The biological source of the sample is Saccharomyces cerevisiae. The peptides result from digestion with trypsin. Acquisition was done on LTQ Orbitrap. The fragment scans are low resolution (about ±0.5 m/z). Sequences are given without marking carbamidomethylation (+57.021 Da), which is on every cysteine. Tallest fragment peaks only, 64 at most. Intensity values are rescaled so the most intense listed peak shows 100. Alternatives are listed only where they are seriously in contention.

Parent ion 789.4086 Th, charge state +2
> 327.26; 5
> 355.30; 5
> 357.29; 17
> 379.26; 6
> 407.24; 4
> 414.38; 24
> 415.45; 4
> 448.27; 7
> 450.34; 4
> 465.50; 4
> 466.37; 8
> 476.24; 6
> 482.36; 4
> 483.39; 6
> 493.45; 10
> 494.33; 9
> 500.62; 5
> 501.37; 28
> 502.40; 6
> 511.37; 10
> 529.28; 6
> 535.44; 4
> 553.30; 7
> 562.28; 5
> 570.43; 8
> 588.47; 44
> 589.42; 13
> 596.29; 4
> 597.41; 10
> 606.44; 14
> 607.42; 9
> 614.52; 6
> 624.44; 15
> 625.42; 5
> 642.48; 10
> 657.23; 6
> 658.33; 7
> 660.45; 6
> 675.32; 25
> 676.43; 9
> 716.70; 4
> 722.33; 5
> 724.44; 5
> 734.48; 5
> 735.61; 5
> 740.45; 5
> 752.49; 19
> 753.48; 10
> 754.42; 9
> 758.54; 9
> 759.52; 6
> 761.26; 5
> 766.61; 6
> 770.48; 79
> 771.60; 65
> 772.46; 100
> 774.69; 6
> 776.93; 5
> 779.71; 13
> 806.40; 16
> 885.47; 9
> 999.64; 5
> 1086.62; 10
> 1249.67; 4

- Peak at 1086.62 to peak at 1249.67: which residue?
  The match is tyrosine (Y): gap 163.05, residue mass 163.06.

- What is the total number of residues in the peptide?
  13 amino acid residues.

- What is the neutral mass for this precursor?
  Neutral mass = 2 × (m/z − 1.00728) = 1576.803 Da.

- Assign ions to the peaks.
  675.32 (y5), 772.46 (y6 +P), 885.47 (y7 +I), 1086.62 (y9 +SN), 1249.67 (y10 +Y), 806.40 (b7), 658.33 (y5-NH3), 676.43 (y5 isotope)

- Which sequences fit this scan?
  LSQYSNIPICNLR (0.99)

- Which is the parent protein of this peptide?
  DNA polymerase epsilon catalytic subunit A (POL2, P21951), residues 1652 to 1664.

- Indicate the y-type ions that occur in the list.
  y5, y6, y7, y9 and y10.

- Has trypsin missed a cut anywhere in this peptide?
  Count: 0.